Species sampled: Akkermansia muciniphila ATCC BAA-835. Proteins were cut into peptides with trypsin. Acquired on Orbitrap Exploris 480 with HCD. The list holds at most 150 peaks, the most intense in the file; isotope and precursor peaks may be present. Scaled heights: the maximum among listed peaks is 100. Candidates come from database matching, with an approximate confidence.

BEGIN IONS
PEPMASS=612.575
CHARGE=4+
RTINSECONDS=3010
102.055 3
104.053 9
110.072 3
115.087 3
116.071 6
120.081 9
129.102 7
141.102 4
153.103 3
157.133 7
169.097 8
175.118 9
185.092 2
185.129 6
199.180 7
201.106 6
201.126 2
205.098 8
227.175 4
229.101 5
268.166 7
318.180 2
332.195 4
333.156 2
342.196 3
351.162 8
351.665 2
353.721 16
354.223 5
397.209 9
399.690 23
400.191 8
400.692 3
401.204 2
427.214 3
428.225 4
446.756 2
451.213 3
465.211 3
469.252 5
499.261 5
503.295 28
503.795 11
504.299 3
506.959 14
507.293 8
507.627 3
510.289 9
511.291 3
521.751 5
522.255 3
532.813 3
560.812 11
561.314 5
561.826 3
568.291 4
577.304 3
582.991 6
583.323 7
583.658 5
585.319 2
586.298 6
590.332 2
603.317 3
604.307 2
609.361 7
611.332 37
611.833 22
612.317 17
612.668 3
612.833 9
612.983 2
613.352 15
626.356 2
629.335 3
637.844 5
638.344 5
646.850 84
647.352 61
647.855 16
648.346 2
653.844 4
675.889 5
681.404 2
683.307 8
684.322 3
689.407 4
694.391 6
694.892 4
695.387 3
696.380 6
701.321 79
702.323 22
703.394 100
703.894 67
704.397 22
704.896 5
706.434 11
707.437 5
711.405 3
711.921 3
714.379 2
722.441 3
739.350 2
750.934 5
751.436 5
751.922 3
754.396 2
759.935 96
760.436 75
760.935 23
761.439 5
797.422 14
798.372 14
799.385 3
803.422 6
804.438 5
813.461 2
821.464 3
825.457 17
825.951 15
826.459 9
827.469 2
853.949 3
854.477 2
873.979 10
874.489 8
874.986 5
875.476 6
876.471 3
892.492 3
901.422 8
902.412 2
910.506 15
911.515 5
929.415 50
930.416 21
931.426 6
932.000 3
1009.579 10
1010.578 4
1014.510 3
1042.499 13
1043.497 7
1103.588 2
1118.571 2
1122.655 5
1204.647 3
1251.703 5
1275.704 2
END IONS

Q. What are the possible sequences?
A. AREAASDPMLLATDLADYLVRR [0.99]

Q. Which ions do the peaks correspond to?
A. 175.118 y1, 706.434 y5, 353.721 y5++, 821.464 y6, 892.492 y7, 446.756 y7++, 503.295 y8++, 560.812 y9++, 646.850 y11++, 703.394 y12++, 759.935 y13++, 506.959 y13+++, 825.457 y14++, 873.979 y15++, 582.991 y15+++, 428.225 b4, 499.261 b5, 586.298 b6, 701.321 b7, 351.162 b7++, 798.372 b8, 399.690 b8++, 929.415 b9, 465.211 b9++, 1042.499 b10, 521.751 b10++, 689.407 y5-NH3, 804.438 y6-NH3, 875.476 y7-NH3, 1103.588 y9-NH3, 637.844 y11-H2O++, 694.391 y12-H2O++, 750.934 y13-H2O++, 568.291 b6-H2O, 683.307 b7-H2O, 901.422 a9, 1014.510 a10, 157.133 internal LA-CO, 185.129 internal LA, 199.180 internal LL-CO, 201.106 internal PM-CO, 227.175 internal LL, 229.101 internal PM, 401.204 internal LATD, 102.055 imm(E), 104.053 imm(M), 351.665 b7++ M+1, 354.223 y5++ M+1, 400.191 b8++ M+1, 400.692 b8++ M+2, 503.795 y8++ M+1, 504.299 y8++ M+2, 507.293 y13+++ M+1, 507.627 y13+++ M+2, 522.255 b10++ M+1, 561.314 y9++ M+1, 583.323 y15+++ M+1, 583.658 y15+++ M+2, 638.344 y11-H2O++ M+1, 647.352 y11++ M+1, 647.855 y11++ M+2, 694.892 y12-H2O++ M+1, 695.387 y12-H2O++ M+2, 702.323 b7 M+1, 703.894 y12++ M+1, 704.397 y12++ M+2, 704.896 y12++ M+3, 707.437 y5 M+1, 751.436 y13-H2O++ M+1, 760.436 y13++ M+1, 760.935 y13++ M+2, 761.439 y13++ M+3, 825.951 y14++ M+1, 826.459 y14++ M+2, 930.416 b9 M+1, 931.426 b9 M+2, 1043.497 b10 M+1
Likely also present: FGIPAVELVLTNLHAGGK (3+, m/z 612.68): 205.098 b2, 318.180 b3, 332.195 y4, 469.252 y5, 696.380 y7, 714.379 b7, 797.422 y8, 827.469 b8, 910.506 y9, 1009.579 y10, 1122.655 y11, 1251.703 y12